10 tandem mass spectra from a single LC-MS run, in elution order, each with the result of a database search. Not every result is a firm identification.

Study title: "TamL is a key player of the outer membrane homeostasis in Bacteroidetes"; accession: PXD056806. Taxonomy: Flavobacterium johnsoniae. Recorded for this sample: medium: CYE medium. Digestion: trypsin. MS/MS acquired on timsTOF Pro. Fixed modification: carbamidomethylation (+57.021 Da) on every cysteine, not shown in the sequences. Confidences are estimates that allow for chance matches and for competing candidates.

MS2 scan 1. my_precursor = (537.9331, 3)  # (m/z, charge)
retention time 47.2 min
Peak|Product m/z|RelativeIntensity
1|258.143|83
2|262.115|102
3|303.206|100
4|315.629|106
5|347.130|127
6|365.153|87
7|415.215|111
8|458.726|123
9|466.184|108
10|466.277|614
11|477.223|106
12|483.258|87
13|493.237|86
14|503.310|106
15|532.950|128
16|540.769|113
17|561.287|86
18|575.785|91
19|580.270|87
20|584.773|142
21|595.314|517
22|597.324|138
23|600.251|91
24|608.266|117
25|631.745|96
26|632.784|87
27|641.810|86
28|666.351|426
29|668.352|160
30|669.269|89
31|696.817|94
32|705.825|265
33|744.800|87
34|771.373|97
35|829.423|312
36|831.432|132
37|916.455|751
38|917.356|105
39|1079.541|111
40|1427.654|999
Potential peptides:
1. ALFNSYSYAEYRK: 99%
Mass error: +2.8 ppm
Bonds covered: 6 of 12
Protein match: Thiol-disulfide isomerase or thioredoxin (SAMN05444388_11195, A0A1M5TEG4)
Observed mass: 1610.777 Da
Order not fixed by the main ion series: A1-L2, F3-Y6, Y11-K13
Assigned peaks:
y6^2: 415.215
y7^2: 458.726
y3: 466.277
y4: 595.314
y5: 666.351
y11-NH3^2: 705.825
y6: 829.423
y7: 916.455
y11: 1427.654

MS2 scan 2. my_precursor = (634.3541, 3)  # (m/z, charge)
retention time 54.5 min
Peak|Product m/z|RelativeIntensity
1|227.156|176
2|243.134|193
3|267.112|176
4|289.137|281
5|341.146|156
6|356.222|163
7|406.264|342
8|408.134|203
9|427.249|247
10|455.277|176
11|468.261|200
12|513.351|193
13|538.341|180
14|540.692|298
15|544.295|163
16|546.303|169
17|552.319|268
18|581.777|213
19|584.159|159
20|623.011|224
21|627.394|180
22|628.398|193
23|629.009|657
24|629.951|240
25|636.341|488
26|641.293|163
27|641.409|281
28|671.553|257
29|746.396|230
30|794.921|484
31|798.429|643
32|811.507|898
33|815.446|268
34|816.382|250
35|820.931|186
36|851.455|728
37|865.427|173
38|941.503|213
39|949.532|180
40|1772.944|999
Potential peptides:
1. KALLEAGDYEGLQRLPK: 90%
Mass error: -0.7 ppm
Bonds covered: 7 of 16
Protein match: Small ribosomal subunit protein uS14 (rpsN, A5FN08)
Observed mass: 1900.040 Da
Order not fixed by the main ion series: L4-D8, Y9-E10, G11-L12, R14-K17
Assigned peaks:
internal LE: 243.134
y7^2: 406.264
y4: 513.351
y9^2: 552.319
y5: 641.409
y14^2: 794.921
b8: 798.429
y7: 811.507
b15-NH3^2: 820.931
y15^2: 851.455
y16: 1772.944

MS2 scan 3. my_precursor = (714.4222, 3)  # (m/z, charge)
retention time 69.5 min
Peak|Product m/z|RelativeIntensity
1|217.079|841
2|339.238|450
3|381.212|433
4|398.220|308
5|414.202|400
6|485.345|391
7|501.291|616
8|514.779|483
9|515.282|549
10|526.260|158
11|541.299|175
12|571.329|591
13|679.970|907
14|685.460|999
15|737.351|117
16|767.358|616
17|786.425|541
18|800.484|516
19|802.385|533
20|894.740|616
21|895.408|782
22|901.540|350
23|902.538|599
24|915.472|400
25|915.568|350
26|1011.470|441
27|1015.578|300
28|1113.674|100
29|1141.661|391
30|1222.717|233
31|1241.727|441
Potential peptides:
1. IENSKLTELIVTDSIPLKK: 90%
Mass error: +4.3 ppm
Bonds covered: 8 of 18
Protein match: ribose-phosphate diphosphokinase (SAMN05444388_101815, A0A1M6Q1E4)
Observed mass: 2140.245 Da
Order not fixed by the main ion series: I1-T7, S14-I15, P16-K19
Assigned peaks:
internal PLK: 339.238
y4: 485.345
b9^2: 514.779
b9^2 13C: 515.282
b10^2: 571.329
y6: 685.460
b7: 786.425
y7: 800.484
y8: 901.540
b8: 915.472
y10: 1113.674
b10: 1141.661
b11-H2O: 1222.717

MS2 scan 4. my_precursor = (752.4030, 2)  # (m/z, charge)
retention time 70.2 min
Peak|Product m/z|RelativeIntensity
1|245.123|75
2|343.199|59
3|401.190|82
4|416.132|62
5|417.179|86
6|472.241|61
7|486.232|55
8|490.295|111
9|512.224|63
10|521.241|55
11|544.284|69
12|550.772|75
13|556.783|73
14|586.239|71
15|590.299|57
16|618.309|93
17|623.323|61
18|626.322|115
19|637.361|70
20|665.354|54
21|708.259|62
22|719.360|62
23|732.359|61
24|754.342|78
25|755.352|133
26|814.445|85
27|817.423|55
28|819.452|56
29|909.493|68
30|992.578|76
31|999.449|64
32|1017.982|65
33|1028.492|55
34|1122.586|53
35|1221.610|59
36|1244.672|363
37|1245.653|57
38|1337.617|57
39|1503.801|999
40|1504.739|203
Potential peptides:
1. MKHDLELFPFVK: 90%
Mass error: -2.7 ppm
Bonds covered: 5 of 11
Observed mass: 1502.791 Da
Order not fixed by the main ion series: M1-K2, H3-D4, L5-E6, P9-K12
Assigned peaks:
y4: 490.295
b4: 512.224
y5: 637.361
b6: 754.342
y8: 992.578
y10: 1244.672

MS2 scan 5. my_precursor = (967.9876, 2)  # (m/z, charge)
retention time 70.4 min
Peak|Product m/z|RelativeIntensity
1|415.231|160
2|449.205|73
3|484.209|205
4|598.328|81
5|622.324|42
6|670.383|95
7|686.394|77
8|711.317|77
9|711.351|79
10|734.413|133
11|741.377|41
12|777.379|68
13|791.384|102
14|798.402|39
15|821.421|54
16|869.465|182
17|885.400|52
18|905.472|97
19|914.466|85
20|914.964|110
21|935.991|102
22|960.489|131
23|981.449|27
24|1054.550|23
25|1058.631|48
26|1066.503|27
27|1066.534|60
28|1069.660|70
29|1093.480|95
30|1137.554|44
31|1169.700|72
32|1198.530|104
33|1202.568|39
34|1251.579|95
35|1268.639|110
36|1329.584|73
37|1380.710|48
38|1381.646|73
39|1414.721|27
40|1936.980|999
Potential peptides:
1. SKEIYLM[Oxidation]NAAEAYFLR: 90%
Mass error: -0.1 ppm
Bonds covered: 5 of 15
Protein match: Susd and RagB outer membrane lipoprotein (SAMN05444388_10227, A0A1M5IBB6)
Observed mass: 1933.961 Da
Order not fixed by the main ion series: S1-L6, N8-A9, E11-A12, Y13-R16
Assigned peaks:
y4: 598.328
b6: 734.413
y6: 798.402
y7: 869.465
parent-CH4SO^2: 935.991
y9: 1054.550
b9: 1066.534
b10: 1137.554

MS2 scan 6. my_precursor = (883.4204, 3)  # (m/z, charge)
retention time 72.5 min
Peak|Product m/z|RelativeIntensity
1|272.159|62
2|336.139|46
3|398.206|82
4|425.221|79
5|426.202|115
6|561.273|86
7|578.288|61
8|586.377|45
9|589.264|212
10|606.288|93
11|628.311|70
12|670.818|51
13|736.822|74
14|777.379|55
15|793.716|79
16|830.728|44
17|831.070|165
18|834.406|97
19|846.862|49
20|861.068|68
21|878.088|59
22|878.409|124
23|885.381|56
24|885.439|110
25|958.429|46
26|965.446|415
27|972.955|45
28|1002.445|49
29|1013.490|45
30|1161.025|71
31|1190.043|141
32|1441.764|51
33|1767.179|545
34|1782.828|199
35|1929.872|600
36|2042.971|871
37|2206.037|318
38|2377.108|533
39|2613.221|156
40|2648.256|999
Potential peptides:
1. ASLGNYIFDNVNSNMGYSDAALRR: 90%
Mass error: -2.1 ppm
Bonds covered: 10 of 23
Protein match: SusC-like TonB-dependent receptor (Fjoh_1405, A5FK31)
Observed mass: 2647.239 Da
Order not fixed by the main ion series: A1-S2, G4-N5, V11-N12, S13-D19, A20-R24
Assigned peaks:
b3: 272.159
b5-H2O: 425.221
b5-NH3: 426.202
y10-H2O^2: 561.273
y5: 586.377
b6-NH3: 589.264
b6: 606.288
y12^2: 670.818
y14^2: 777.379
y22^3: 830.728
y15^2: 834.406
y17^2: 965.446
y18-NH3^2: 1013.490
y16: 1782.828
y17: 1929.872
y18: 2042.971
y19: 2206.037
y21: 2377.108
parent: 2648.256

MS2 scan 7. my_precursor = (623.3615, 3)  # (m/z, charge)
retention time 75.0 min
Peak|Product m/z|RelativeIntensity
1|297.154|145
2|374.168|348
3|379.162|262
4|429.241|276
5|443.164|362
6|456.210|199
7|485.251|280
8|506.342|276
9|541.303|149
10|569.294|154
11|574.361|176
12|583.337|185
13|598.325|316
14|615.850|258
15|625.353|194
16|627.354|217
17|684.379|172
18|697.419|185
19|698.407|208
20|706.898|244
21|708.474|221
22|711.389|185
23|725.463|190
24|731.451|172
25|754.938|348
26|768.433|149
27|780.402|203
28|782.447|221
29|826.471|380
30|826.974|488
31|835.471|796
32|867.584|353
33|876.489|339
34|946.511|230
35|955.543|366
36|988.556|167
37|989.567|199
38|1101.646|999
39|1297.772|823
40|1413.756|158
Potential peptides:
1. VVGSIDPVLLSDVKDAIK: 90%
Mass error: -2.1 ppm
Bonds covered: 6 of 17
Protein match: Uncharacterized protein (Fjoh_3614, A5FDT9)
Observed mass: 1867.063 Da
Order not fixed by the main ion series: G3-I5, P7-V8, L10-V13, K14-K18
Assigned peaks:
y4-NH3: 429.241
y5: 574.361
internal PVLLSD: 625.353
y13^2: 706.898
y14-NH3^2: 754.938
y16-H2O^2: 826.471
y16-NH3^2: 826.974
y16^2: 835.471
y17-NH3^2: 876.489
y9: 988.556
y9 13C: 989.567
y10: 1101.646
y12: 1297.772

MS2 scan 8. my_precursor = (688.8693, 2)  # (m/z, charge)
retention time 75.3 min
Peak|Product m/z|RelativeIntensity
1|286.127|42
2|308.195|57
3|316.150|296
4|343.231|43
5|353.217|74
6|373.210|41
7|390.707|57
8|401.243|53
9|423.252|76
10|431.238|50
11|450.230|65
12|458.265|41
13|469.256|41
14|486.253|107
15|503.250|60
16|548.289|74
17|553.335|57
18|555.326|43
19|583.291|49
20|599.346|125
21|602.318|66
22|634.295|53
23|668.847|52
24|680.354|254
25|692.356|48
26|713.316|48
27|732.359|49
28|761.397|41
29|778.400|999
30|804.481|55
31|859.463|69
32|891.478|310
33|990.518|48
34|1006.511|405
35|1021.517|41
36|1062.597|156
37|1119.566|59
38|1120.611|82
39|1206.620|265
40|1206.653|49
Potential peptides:
1. GISLDIPYLEEK: 90%
Mass error: +0.4 ppm
Bonds covered: 5 of 11
Protein match: Ferrous iron transport protein B (SAMN05444388_108139, A0A1M5RGG4)
Observed mass: 1375.724 Da
Order not fixed by the main ion series: G1-I2, S3-L4, P7-Y8, L9-K12
Assigned peaks:
internal SLD: 316.150
b4-H2O: 353.217
a5: 458.265
b5: 486.253
internal PYLE: 503.250
b6: 599.346
parent-NH3^2: 680.354
y6: 778.400
b8: 859.463
y7: 891.478
y8: 1006.511
y10: 1206.620

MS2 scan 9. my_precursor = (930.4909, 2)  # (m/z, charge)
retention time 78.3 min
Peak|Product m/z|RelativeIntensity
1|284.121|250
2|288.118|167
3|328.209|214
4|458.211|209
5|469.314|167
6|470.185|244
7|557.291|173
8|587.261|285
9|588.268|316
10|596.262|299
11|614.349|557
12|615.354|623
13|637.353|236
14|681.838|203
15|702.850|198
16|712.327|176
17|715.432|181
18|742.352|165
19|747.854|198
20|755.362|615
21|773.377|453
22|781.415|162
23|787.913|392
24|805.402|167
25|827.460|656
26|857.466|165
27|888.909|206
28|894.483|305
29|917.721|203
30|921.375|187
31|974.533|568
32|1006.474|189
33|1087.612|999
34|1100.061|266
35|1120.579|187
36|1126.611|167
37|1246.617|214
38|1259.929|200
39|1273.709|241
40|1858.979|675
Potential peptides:
1. ETADAVSVLFNVPEQLK: 90%
Mass error: -0.2 ppm
Bonds covered: 5 of 16
Protein match: Ferredoxin (Fjoh_1048, A5FL38)
Observed mass: 1858.967 Da
Order not fixed by the main ion series: E1-V6, S7-V8, N11-V12, P13-K17
Assigned peaks:
b3-H2O: 284.121
internal TAD: 288.118
b5-H2O: 470.185
b6: 587.261
y5: 614.349
y11^2: 637.353
b8-H2O: 755.362
b8: 773.377
y7: 827.460
y16-NH3^2: 857.466
y8: 974.533
y9: 1087.612
b12: 1246.617
y11: 1273.709

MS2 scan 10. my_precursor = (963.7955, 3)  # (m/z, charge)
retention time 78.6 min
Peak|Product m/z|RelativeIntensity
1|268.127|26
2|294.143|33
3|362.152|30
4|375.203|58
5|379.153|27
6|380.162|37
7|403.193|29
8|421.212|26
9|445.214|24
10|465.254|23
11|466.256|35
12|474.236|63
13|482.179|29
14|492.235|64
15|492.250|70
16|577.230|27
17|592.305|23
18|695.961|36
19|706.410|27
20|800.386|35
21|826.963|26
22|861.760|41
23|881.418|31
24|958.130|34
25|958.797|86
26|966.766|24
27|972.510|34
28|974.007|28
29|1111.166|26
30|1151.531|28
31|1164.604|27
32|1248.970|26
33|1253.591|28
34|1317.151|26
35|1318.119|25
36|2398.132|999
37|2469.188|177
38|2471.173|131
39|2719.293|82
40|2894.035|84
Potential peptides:
1. GLSYAPYADLIWMETSNPDLDYARK: 60%
Observed mass: 2888.365 Da
Assigned peaks:
b4: 421.212
b5-H2O: 474.236
b5: 492.250
parent-NH3^3: 958.130
b11: 1164.604
y21: 2469.188
y23: 2719.293